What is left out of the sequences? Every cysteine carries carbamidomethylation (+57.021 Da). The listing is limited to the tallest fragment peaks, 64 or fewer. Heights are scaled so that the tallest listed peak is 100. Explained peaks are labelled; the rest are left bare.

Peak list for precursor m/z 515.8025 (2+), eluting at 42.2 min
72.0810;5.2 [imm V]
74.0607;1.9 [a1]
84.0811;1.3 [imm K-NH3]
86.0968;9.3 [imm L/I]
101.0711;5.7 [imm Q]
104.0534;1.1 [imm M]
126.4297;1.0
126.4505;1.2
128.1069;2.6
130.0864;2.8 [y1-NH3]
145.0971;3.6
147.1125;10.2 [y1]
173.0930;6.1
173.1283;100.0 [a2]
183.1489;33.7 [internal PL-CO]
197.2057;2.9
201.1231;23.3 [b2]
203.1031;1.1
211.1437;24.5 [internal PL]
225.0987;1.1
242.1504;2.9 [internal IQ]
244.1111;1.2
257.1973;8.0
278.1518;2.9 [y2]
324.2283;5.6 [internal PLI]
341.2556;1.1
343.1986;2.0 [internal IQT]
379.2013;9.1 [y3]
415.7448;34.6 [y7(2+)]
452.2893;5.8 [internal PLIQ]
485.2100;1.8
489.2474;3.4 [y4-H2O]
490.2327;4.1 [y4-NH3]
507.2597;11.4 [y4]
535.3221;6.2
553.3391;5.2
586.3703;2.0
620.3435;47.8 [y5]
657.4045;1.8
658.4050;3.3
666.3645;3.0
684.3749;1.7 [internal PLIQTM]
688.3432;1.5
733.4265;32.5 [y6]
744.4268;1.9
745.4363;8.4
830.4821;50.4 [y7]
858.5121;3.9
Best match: TVPLIQTMK - confident
Molecular formula: C46H83N11O13S; Backbone bonds with an ion: 7 of 8; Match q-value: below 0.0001; From protein: NIPSNAP domain-containing protein (SMACR_09107, A0A8S8ZKG7); Protein positions: 312-320; Measured neutral mass: 1029.590 Da; Residues whose order the peaks leave open: T1-V2

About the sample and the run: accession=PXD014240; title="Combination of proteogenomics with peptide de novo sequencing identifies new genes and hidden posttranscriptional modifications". Species sampled: Sordaria macrospora. Recorded for this sample: strain: R19027 (wild type); genotype: wild type; genome: PRJNA391581; material: mycelium; time: 7 days; medium: BMM liquid medium; method: trypsin digestion, pH 8. Digestion: trypsin.